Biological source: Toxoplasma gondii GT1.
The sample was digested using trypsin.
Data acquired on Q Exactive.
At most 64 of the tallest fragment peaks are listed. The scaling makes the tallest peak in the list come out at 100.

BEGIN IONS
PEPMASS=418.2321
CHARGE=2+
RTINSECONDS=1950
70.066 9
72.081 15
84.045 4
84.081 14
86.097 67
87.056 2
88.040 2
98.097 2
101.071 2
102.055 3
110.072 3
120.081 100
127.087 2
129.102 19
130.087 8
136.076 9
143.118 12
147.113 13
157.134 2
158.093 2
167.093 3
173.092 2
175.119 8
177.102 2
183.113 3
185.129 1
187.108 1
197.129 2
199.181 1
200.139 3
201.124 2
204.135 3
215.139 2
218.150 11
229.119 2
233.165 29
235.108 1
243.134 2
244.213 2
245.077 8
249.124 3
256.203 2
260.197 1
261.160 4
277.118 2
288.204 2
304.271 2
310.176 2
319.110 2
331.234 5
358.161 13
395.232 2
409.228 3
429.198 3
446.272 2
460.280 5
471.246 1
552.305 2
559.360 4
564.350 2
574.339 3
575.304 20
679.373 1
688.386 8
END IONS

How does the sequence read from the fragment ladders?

The precursor appears at m/z 418.2321 with charge 2+; its neutral mass is 834.450 Da.

In the y series, reading runs from the C-terminus and begins at water plus a proton (19.018):
y1 147.113: +128.095 = K
y2 218.150: +71.037 = A
y3 331.234: +113.084 = L/I
y4 460.280: +129.046 = E
y5 575.304: +115.024 = D
y6 688.386: +113.082 = L/I
The last y ion falls 147.07 short of MH+, which corresponds to F

For the matched peptide, FLDELAK, the calculated mass is 834.449 Da. Note that the steps do not separate L from I.

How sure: 99%
Annotated peaks: imm. F (120.08) | imm. L/I (86.10) | a2+ (233.17) | y5+ (575.30) | y1-H2O+ (129.10) | imm. K-NH3 (84.08) | int LDE (358.16) | y1+ (147.11) | y2+ (218.15) | int DE (245.08) | y6+ (688.39) | y1-NH3+ (130.09) | y3+ (331.23) | y4+ (460.28) | imm. E-H2O (84.05) | b2+ (261.16) | imm. E (102.06) | y2-H2O+ (200.14) | int DELA (429.20) | prec-H2O++ (409.23) | y2-NH3+ (201.12) | int LD (229.12) | int EL (243.13) | int LA-CO (157.13) | int EL-CO (215.14) | imm. D (88.04) | int LA (185.13) | int LDEL (471.25)